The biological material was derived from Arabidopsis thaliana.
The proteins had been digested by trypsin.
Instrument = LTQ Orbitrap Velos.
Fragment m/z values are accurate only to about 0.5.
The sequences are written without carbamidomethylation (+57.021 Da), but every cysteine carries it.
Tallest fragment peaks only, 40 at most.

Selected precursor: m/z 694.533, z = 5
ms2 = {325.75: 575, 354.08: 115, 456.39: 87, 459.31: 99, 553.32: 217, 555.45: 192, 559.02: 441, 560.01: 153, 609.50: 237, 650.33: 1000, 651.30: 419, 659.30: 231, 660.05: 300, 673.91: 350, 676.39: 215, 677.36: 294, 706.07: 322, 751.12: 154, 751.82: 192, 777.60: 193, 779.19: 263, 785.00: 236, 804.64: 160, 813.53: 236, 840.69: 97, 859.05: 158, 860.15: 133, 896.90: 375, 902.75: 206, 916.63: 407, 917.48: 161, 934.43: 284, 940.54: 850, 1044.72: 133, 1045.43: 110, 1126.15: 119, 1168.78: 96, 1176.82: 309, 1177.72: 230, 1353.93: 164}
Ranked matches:
1. GPQTVHDASNQSFQQYGNQYTPAGQLPPPPSR with an M+1 precursor [85%]
Formula: C151H223N45O50
Theoretical neutral mass: 3466.6290 Da
Measured neutral mass: 3467.629 Da (M+1 peak)
Explained peaks: y6 (650.33), y6(2+) (325.75), y11(2+) (559.02), y6+i (651.30), b21(2+) (1176.82), y12(2+) (609.50), b15(2+) (813.53), y5 (553.32), b19(2+) (1044.72), b20(2+) (1126.15), y16(2+) (840.69), y4 (456.39)